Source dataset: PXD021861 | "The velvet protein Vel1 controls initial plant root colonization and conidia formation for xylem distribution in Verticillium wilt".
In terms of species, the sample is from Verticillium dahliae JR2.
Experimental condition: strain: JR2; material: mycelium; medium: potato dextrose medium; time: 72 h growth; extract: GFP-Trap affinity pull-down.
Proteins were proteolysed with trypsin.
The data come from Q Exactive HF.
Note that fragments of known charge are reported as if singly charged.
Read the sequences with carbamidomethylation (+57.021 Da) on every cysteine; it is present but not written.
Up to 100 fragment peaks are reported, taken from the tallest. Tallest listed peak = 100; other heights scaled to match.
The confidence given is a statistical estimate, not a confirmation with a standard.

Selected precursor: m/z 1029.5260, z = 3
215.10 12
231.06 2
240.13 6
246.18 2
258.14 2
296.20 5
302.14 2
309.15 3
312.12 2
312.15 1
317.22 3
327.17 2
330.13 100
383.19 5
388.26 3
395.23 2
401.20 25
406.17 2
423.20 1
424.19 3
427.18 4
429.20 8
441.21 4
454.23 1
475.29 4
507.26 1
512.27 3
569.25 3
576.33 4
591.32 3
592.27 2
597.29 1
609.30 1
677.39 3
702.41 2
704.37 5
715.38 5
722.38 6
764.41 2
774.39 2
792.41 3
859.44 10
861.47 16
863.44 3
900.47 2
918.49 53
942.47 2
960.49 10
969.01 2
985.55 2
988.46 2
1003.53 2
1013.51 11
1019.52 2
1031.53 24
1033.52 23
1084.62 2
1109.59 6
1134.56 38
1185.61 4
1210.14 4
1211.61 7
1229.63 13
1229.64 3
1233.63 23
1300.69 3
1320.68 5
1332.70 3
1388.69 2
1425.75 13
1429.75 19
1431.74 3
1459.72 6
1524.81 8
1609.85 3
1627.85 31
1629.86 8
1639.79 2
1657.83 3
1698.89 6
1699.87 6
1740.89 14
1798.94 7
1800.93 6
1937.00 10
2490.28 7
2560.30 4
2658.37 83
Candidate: VDDVPAASNPALHTAPTPVVTDGPSTTSAAVK
Assignment confidence: very strong
Modified residues: none
Error: -0.2 ppm
Matched intensity: 75%
Measured neutral mass: 3085.556 Da
Stretches of unproven order: V1-D2, P5-A6, S8-N9, P10-L12, P16-T17, V31-K32
Annotation: 215.10 = b2; 231.06 = internal DD; 240.13 = internal PAA; 246.18 = y2; 296.20 = internal PVV; 302.14 = a3; 312.12 = b3-H2O; 312.15 = internal DVP; 317.22 = y3; 327.17 = internal PAAS; 330.13 = b3; 383.19 = internal DVPA; 388.26 = y4; 395.23 = internal PTPV; 401.20 = a4; 427.18 = internal DDVP; 429.20 = b4; 441.21 = internal PAASN; 475.29 = y5; 512.27 = internal PVVTD; 576.33 = y6; 591.32 = internal PALHTA; 597.29 = b6; 677.39 = y7; 715.38 = y15^2; 764.41 = y8; 861.47 = y9; 900.47 = y19^2; 918.49 = y10; 960.49 = y20-NH3^2; 969.01 = y20^2; 1033.52 = y11; 1109.59 = y23^2; 1134.56 = y12; 1210.14 = y25^2; 1233.63 = y13; 1320.68 = y28-H2O^2; 1332.70 = y14; 1388.69 = b14; 1429.75 = y15; 1459.72 = b15; 1609.85 = y17-H2O; 1627.85 = y17; 1639.79 = b17-H2O; 1657.83 = b17; 1698.89 = y18; 1937.00 = y20; 2490.28 = y26; 2658.37 = y28